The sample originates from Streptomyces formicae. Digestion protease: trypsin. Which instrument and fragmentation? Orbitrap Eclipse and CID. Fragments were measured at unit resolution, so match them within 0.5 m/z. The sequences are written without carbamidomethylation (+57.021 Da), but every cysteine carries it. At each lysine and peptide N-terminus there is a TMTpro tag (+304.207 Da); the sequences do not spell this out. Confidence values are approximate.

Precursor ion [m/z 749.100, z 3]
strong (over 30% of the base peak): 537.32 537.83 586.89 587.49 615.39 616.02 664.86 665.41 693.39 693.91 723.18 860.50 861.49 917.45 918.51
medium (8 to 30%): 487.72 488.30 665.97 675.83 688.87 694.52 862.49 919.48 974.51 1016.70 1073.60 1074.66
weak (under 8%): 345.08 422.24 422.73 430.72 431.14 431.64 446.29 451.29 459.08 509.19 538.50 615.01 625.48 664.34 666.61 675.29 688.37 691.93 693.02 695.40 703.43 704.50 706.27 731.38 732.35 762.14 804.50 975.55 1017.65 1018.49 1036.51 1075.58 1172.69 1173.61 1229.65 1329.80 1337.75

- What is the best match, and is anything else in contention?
  LDAVTGIVVGVGPGPYTGLR
P(correct): 0.85
Not ruled out: LGAVTDLVVGVGPGPYTGLR (confidence 0.10)
More than one sequence is compatible with the scan.

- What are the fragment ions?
  y4 (446.29); y6 (706.27); y8 (860.50); y8^2+ (430.72); y9 (917.45); y10 (1016.70); y11^2+ (537.32); y12^2+ (586.89); y14^2+ (693.02); b4 (703.43); b5 (804.50); b7 (974.51); b7^2+ (487.72); b10 (1229.65); b10^2+ (615.39); b11^2+ (665.41); b12^2+ (693.91); y6-H2O (688.37); y11 or b8 (1073.60); b4 isotope (704.50); y9 isotope (918.51); b7 isotope (975.55); y10 isotope (1017.65)

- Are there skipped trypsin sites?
  No.

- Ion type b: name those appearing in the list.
  b4, b5, b7, b10, b11 and b12.

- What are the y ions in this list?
  y4, y6, y8, y9, y10, y11, y12 and y14.

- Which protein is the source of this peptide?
  TsaB protein, required for threonylcarbamoyladenosine (T(6)A) formation in tRNA (KY5_4839, A0A291QEC8), residues 54 to 73.